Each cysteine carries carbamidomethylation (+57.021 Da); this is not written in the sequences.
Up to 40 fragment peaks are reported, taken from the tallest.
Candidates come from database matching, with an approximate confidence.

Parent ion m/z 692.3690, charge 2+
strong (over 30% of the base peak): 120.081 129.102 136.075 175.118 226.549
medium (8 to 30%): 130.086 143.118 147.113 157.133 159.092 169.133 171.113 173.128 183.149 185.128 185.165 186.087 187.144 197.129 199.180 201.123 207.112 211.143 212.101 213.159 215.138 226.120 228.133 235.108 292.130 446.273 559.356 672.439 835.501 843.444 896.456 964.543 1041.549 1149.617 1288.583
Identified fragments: y1 175.12; y4 446.27; y5 559.36; y6 672.44; y7 835.50; y8 964.54; y10 1149.62; b2 235.11; b3 292.13; a2 207.11; Imm-Y 136.08
First choice: YAGQEYLILSAR (confidence 99%)
Mass error: +2.9 ppm | Matched intensity: 32% | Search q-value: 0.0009

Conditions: Sample conditions: material: tomb wall material. The protease here was trypsin. Acquired on Orbitrap Exploris 480 with HCD.